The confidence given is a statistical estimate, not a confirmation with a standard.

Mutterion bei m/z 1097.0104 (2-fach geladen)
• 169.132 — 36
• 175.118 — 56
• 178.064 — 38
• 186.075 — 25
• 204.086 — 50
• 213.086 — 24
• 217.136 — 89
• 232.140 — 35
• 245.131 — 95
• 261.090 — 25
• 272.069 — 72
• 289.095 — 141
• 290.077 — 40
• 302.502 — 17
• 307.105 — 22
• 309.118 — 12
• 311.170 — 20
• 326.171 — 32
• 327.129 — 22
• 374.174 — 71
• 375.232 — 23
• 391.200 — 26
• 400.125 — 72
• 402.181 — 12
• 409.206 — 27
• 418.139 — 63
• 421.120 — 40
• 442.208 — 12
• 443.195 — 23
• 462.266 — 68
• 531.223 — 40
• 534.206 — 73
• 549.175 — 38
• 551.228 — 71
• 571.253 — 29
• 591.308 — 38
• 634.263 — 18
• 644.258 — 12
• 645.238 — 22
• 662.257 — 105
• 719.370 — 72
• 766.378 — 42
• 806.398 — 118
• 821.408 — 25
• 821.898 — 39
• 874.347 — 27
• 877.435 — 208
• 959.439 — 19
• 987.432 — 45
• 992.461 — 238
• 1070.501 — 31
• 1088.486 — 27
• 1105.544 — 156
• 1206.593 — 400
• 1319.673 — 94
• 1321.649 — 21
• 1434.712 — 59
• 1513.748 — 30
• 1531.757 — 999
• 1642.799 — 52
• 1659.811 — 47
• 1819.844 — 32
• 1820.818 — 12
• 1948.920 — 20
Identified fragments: 175.118 is y1 +R, 375.232 is y3 +SI, 462.266 is y4 +S, 591.308 is y5 +E, 719.370 is y7 +GA, 806.398 is y8 +S, 877.435 is y9 +A, 992.461 is y10 +D, 1105.544 is y11 +I, 1206.593 is y12 +T, 1319.673 is y13 +I, 1434.712 is y14 +D, 1531.757 is y15 +P, 766.378 is y15++, 1659.811 is y16 +Q, 1819.844 is y17 +C[+57.0215], 245.131 is b2 +LM, 374.174 is b3 +E, 534.206 is b4 +C[+57.0215], 662.257 is b5 +Q, 874.347 is b7 +PD, 987.432 is b8 +I, 1513.748 is y15-H2O, 1642.799 is y16-NH3, 821.408 is y16-H2O++, 821.898 is y16-NH3++, 644.258 is b5-H2O, 645.238 is b5-NH3, 217.136 is a2, 634.263 is a5, 213.086 is int PD, 261.090 is int ME, 289.095 is int C[+57.0215]Q, 326.171 is int PDI, 400.125 is int EC[+57.0215]Q-H2O, 418.139 is int EC[+57.0215]Q, 421.120 is int MEC[+57.0215], 549.175 is int MEC[+57.0215]Q
Putative peptide: LMEC[+57.0215]QPDITIDASGAESSIR, probability 0.99
Chemical formula: C89H149N25O35S2; Calculated monoisotopic mass: 2192.0089 Da; Bonds covered: 16 of 19; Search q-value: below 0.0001; Neutral mass: 2192.006 Da; Order not fixed by the main ion series: L1-M2, G14-A15, S18-I19

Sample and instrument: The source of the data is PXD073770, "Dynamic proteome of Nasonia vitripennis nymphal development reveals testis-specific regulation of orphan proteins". The sample was prepared from Nasonia vitripennis. Digestion protease: trypsin. The spectra were recorded on Q Exactive HF.